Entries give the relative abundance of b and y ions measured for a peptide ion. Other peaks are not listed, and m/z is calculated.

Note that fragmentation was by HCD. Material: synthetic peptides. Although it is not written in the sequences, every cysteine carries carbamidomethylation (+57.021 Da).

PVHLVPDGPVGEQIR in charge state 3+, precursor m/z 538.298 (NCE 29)
> mz 175.119; h 6; ion y1
> mz 197.128; h 5; ion b2
> mz 273.674; h 1; ion b5²⁺
> mz 288.203; h 4; ion y2
> mz 301.666; h 1; ion y5²⁺
> mz 334.187; h 8; ion b3
> mz 399.727; h 23; ion y7²⁺
> mz 408.224; h 8; ion b8²⁺
> mz 416.262; h 8; ion y3
> mz 428.238; h 8; ion y8²⁺
> mz 447.271; h 18; ion b4
> mz 456.751; h 13; ion b9²⁺
> mz 485.751; h 1; ion y9²⁺
> mz 506.285; h 3; ion b10²⁺
> mz 534.278; h 27; ion y10²⁺
> mz 545.304; h 13; ion y4
> mz 546.340; h 40; ion b5
> mz 583.812; h 2; ion y11²⁺
> mz 599.317; h 1; ion b12²⁺
> mz 602.326; h 100; ion y5
> mz 701.394; h 24; ion y6
> mz 758.418; h 4; ion y14²⁺
> mz 758.420; h 4; ion b7
> mz 798.447; h 8; ion y7
> mz 815.441; h 32; ion b8
> mz 855.468; h 6; ion y8
> mz 970.495; h 3; ion y9
> mz 1067.548; h 1; ion y10

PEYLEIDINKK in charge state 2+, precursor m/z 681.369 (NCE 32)
> mz 147.113; h 27; ion y1
> mz 227.103; h 100; ion b2
> mz 275.208; h 8; ion y2
> mz 389.251; h 17; ion y3
> mz 390.166; h 30; ion b3
> mz 502.335; h 13; ion y4
> mz 503.250; h 7; ion b4
> mz 568.322; h 10; ion y9²⁺
> mz 617.362; h 14; ion y5
> mz 632.293; h 12; ion b5
> mz 730.446; h 19; ion y6
> mz 859.488; h 28; ion y7
> mz 972.572; h 24; ion y8
> mz 1135.636; h 41; ion y9
> mz 1215.626; h 4; ion b10
> mz 1264.678; h 14; ion y10

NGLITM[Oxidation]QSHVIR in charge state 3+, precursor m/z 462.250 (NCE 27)
> mz 172.072; h 29; ion b2
> mz 175.119; h 9; ion y1
> mz 262.669; h 1; ion y4²⁺
> mz 285.156; h 34; ion b3
> mz 288.203; h 8; ion y2
> mz 306.185; h 1; ion y5²⁺
> mz 370.214; h 2; ion y6²⁺
> mz 387.271; h 7; ion y3
> mz 398.240; h 2; ion b4
> mz 443.732; h 25; ion y7²⁺
> mz 494.256; h 100; ion y8²⁺
> mz 499.740; h 2; ion b9²⁺
> mz 524.330; h 10; ion y4
> mz 550.798; h 72; ion y9²⁺
> mz 607.340; h 10; ion y10²⁺
> mz 611.362; h 15; ion y5
> mz 635.850; h 11; ion y11²⁺
> mz 739.421; h 18; ion y6
> mz 886.456; h 6; ion y7
> mz 987.504; h 6; ion y8
> mz 998.472; h 1; ion b9

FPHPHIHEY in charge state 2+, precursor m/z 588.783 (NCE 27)
> mz 182.081; h 5; ion y1
> mz 245.128; h 7; ion b2
> mz 311.124; h 4; ion y2
> mz 382.187; h 24; ion b3
> mz 398.193; h 10; ion y6²⁺
> mz 433.725; h 12; ion b7²⁺
> mz 448.183; h 16; ion y3
> mz 466.722; h 100; ion y7²⁺
> mz 479.240; h 1; ion b4
> mz 498.246; h 19; ion b8²⁺
> mz 515.249; h 18; ion y8²⁺
> mz 561.267; h 5; ion y4
> mz 616.299; h 2; ion b5
> mz 698.326; h 13; ion y5
> mz 729.383; h 9; ion b6
> mz 795.378; h 50; ion y6
> mz 866.442; h 9; ion b7
> mz 932.437; h 8; ion y7
> mz 995.485; h 1; ion b8
> mz 1029.490; h 1; ion y8

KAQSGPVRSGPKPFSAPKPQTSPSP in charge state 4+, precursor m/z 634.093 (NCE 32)
> mz 116.071; h 100; ion y1
> mz 200.139; h 4; ion b2
> mz 203.103; h 10; ion y2
> mz 300.155; h 19; ion y3
> mz 328.198; h 2; ion b3
> mz 387.187; h 2; ion y4
> mz 398.563; h 1; ion b12³⁺
> mz 412.741; h 1; ion b8²⁺
> mz 415.230; h 1; ion b4
> mz 430.914; h 3; ion b13³⁺
> mz 456.257; h 1; ion b9²⁺
> mz 469.751; h 1; ion y9²⁺
> mz 472.251; h 1; ion b5
> mz 479.937; h 5; ion b14³⁺
> mz 484.767; h 1; ion b10²⁺
> mz 508.948; h 2; ion b15³⁺
> mz 532.627; h 6; ion b16³⁺
> mz 533.294; h 5; ion b11²⁺
> mz 564.978; h 2; ion b17³⁺
> mz 597.341; h 18; ion b12²⁺
> mz 607.676; h 3; ion b18³⁺
> mz 640.027; h 2; ion b19³⁺
> mz 645.867; h 1; ion b13²⁺
> mz 668.373; h 1; ion b7
> mz 682.713; h 2; ion b20³⁺
> mz 688.041; h 1; ion y20³⁺
> mz 707.048; h 2; ion y21³⁺
> mz 713.346; h 2; ion y7
> mz 716.396; h 4; ion b21³⁺
> mz 719.402; h 3; ion b14²⁺
> mz 745.406; h 18; ion b22³⁺
> mz 762.918; h 2; ion b15²⁺
> mz 777.757; h 2; ion b23³⁺
> mz 778.745; h 1; ion y23³⁺
> mz 783.420; h 1; ion y15²⁺
> mz 798.436; h 12; ion b16²⁺
> mz 802.424; h 1; ion y24³⁺
> mz 806.768; h 15; ion b24³⁺
> mz 846.963; h 2; ion b17²⁺
> mz 911.010; h 5; ion b18²⁺
> mz 911.506; h 5; ion b9
> mz 938.494; h 3; ion y9
> mz 959.536; h 1; ion b19²⁺
> mz 968.527; h 1; ion b10
> mz 1009.531; h 1; ion y10
> mz 1023.566; h 1; ion b20²⁺
> mz 1065.580; h 1; ion b11
> mz 1096.563; h 1; ion y11
> mz 1117.606; h 1; ion b22²⁺
> mz 1193.675; h 1; ion b12